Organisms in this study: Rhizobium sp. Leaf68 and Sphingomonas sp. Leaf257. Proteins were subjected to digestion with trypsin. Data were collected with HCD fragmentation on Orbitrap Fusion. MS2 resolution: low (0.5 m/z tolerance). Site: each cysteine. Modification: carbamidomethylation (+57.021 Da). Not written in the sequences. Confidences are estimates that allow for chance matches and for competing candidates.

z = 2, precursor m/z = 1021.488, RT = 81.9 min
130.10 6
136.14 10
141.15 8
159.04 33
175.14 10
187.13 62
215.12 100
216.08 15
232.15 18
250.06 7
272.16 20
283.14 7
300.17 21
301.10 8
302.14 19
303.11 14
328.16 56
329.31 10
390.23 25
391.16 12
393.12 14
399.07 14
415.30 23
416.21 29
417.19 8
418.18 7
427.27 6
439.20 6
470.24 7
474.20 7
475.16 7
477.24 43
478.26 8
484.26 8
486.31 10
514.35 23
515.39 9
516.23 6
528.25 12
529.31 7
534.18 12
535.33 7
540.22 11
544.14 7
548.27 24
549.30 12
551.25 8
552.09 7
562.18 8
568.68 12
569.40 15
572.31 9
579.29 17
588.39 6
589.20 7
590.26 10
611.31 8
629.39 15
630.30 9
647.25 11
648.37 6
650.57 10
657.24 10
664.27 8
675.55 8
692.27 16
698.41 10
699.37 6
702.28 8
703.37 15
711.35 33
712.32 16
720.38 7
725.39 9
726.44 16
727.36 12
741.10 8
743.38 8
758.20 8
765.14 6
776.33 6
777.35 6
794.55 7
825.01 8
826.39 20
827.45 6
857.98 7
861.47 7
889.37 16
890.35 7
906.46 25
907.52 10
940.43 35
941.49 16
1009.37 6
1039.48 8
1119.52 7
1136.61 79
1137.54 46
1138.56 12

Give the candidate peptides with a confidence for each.
TLLWDNYPVNDYASSAGR
Certainty: 0.99

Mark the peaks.
136.14 = imm. Y | 159.04 = imm. W | 175.14 = y1 | 187.13 = a2 | 215.12 = b2 | 232.15 = y2 | 300.17 = a3 | 328.16 = b3 | 390.23 = y4 | 477.24 = y5 | 478.26 = y5 iso1 | 486.31 = a4 | 514.35 = b4 | 515.39 = b4 iso1 | 548.27 = y6 | 549.30 = y6 iso1 | 611.31 = b5-H2O | 629.39 = b5 | 711.35 = y7 | 712.32 = y7 iso1 | 725.39 = b6-H2O | 726.44 = b6-NH3 | 743.38 = b6 | 826.39 = y8 | 827.45 = y8 iso1 | 857.98 = y15++ | 889.37 = b7-NH3 | 890.35 = b7-NH3 iso1 | 906.46 = b7 | 907.52 = b7 iso1 | 940.43 = y9 | 941.49 = y9 iso1 | 1039.48 = y10 | 1119.52 = y11-NH3 | 1136.61 = y11 | 1137.54 = y11 iso1

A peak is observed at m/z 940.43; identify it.
Ion y9 is the peak at m/z 940.43: the last 9 residues (NDYASSAGR), charge 1+.